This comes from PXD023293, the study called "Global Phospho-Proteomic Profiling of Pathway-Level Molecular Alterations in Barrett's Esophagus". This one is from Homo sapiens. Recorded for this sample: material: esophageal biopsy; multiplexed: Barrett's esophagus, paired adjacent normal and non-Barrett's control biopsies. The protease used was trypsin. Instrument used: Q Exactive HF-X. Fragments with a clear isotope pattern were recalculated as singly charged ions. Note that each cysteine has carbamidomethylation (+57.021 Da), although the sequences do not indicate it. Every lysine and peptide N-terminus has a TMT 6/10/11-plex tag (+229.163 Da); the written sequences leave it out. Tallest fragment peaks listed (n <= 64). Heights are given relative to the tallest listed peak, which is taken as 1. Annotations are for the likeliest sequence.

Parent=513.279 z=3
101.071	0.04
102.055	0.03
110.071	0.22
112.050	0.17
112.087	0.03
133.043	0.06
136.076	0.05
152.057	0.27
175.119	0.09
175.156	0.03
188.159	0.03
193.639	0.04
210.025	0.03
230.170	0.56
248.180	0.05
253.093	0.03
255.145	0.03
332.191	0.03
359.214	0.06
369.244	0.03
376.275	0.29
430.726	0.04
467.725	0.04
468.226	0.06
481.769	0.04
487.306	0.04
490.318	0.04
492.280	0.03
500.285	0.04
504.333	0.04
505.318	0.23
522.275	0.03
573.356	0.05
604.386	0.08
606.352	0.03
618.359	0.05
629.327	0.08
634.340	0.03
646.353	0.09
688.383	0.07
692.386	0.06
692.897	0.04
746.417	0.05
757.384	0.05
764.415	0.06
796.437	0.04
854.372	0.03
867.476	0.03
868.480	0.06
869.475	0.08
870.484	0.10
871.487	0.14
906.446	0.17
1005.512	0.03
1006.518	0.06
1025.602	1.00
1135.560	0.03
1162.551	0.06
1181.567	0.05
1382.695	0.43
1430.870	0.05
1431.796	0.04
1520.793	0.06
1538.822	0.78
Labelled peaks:
230.170	whole tag
376.275	y1
505.318	y2
646.353	b3
604.386	y3
629.327	b3-NH3
133.043	C(cam) immonium
1162.551	b7
764.415	y4
618.359	a3
757.384	b4-NH3
193.639	b1++
500.285	b2-NH3
467.725	b5++
487.306	y2-H2O
101.071	Q immonium
102.055	E immonium
112.087	R-NH3 immonium
Proposed peptides:
- RMEQCVEK, almost certain
Explained intensity: 28%
Backbone bonds with an ion: 6 of 7
Protein: Ras-related protein Rab-27B (RAB27B, O00194)
Organism: Homo sapiens
Measured neutral mass: 1536.815 Da